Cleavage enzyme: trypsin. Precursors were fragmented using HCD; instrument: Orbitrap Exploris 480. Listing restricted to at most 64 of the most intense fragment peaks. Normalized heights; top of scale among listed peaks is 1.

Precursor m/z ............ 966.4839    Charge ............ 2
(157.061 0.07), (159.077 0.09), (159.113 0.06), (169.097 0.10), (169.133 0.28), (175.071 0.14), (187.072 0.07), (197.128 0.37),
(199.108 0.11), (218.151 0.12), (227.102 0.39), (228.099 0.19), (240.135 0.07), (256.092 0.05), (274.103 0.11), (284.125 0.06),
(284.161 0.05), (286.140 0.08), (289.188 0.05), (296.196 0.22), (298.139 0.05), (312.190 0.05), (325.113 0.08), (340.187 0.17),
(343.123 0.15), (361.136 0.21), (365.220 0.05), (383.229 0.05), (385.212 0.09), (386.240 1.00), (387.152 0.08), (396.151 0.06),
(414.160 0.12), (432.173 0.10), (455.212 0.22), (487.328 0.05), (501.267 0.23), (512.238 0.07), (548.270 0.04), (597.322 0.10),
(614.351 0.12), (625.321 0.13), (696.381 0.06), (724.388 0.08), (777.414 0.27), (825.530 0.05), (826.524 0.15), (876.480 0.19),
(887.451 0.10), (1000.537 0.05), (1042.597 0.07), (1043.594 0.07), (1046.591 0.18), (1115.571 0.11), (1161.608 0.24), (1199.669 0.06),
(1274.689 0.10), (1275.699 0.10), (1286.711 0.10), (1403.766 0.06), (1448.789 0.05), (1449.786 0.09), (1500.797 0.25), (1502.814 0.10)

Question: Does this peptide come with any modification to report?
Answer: No.

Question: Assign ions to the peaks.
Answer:
218.151 y2 +AK
289.188 y3 +A
386.240 y4 +P
501.267 y5 +D
614.351 y6 +I
777.414 y7 +Y
876.480 y8 +V
1046.591 y10 +GL
1161.608 y11 +D
1274.689 y12 +I
1500.797 y14 +PE
175.071 b2 +SS
361.136 b4 +AD
432.173 b5 +A
597.322 y6-17
157.061 b2-18
228.099 b3-18
343.123 b4-18
414.160 b5-18
159.077 int(SA)
169.097 int(AP)
187.072 int(AD)
199.108 int(PE-28)
227.102 int(PE)
240.135 int(PAA)
256.092 int(SAD-18)
274.103 int(SAD)
284.125 int(DAP)
286.140 int(IDG)
298.139 int(APE)
340.187 int(PEI)
455.212 int(PEID)
512.238 int(PEIDG)
625.321 int(PEIDGL)
1275.699 y12 M+1

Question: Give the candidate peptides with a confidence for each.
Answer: SSADAPEIDGLVYIDPAAK
Estimated confidence: 0.99